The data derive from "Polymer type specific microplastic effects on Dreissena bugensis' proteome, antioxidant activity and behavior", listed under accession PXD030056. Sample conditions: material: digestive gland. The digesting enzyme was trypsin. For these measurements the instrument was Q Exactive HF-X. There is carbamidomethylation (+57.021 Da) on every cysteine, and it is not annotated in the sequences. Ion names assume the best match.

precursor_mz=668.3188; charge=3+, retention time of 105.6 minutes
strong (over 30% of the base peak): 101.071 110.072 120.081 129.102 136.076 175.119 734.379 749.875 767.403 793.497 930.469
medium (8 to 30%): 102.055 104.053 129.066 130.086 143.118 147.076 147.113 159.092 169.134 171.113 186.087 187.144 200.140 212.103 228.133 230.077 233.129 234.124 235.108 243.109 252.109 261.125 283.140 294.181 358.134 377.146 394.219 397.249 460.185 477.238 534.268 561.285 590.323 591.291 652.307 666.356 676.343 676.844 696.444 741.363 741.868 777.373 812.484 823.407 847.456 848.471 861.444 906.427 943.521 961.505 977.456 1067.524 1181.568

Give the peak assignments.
[(175.119, "y1 +R"), (666.356, "y5"), (767.403, "y6 +T"), (930.469, "y7 +Y"), (1067.524, "y8 +H"), (534.268, "y8(2+)"), (1181.568, "y9 +N"), (591.291, "y9(2+)"), (676.343, "y11(2+) +GL"), (749.875, "y12(2+) +F"), (823.407, "y13(2+) +F"), (129.066, "b2 +GA"), (243.109, "b3 +N"), (358.134, "b4 +D"), (741.363, "y12-NH3(2+)"), (101.071, "a2"), (143.118, "internal GL-CO"), (171.113, "internal GL"), (186.087, "internal AN"), (200.140, "internal LN-CO"), (228.133, "internal LN"), (230.077, "internal ND"), (252.109, "internal NH"), (377.146, "internal NDF"), (110.072, "Imm-H"), (120.081, "Imm-F"), (136.076, "Imm-Y"), (676.844, "y11(2+) isotope"), (741.868, "y12-NH3(2+) isotope")]

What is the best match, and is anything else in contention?
GANDFFGLNHYTTQYVR, 99%

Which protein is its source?
beta-glucosidase (DPMN_015479, A0A9D4N983, Dreissena polymorpha), residues 773 to 789.